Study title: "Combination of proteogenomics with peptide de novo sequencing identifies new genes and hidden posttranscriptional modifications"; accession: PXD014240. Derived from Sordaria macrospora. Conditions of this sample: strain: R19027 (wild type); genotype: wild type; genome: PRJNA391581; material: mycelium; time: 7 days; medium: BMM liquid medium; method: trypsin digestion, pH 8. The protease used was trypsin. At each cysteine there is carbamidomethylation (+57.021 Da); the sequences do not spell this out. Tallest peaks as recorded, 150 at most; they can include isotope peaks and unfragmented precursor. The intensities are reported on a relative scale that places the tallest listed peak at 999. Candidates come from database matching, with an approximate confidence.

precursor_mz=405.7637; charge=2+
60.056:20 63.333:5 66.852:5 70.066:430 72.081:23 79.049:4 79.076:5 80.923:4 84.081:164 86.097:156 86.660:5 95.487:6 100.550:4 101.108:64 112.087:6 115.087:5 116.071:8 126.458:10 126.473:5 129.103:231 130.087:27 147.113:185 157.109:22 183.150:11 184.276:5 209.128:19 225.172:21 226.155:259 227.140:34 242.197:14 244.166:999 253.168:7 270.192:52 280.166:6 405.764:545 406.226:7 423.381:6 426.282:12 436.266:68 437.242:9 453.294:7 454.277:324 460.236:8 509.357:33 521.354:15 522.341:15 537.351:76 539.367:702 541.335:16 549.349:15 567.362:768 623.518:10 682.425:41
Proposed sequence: RIPSIPK
Confidence: 99%
Competing matches: none
Calculated mass: 809.5123 Da | Mass error: +0.6 ppm | Intensity explained: 92% | From protein: UTP--glucose-1-phosphate uridylyltransferase (SMACR_04810, A0A8S8ZWD4) | Taxon: Sordaria macrospora
Identified fragments:
m/z 244.166: y2+
m/z 567.362: b5+
m/z 539.367: a5+
m/z 405.764: parent++
m/z 70.066: immonium P
m/z 454.277: b4+
m/z 226.155: y2-H2O+
m/z 129.103: y1-H2O+
m/z 147.113: y1+
m/z 84.081: immonium K-NH3
m/z 86.097: immonium L/I
m/z 436.266: b4-H2O+
m/z 101.108: immonium K
m/z 270.192: b2+
m/z 227.140: y2-NH3+
m/z 130.087: y1-NH3+
m/z 541.335: y5+
m/z 549.349: b5-H2O+
m/z 242.197: a2+
m/z 426.282: a4+
m/z 253.168: b2-NH3+
m/z 112.087: immonium R-NH3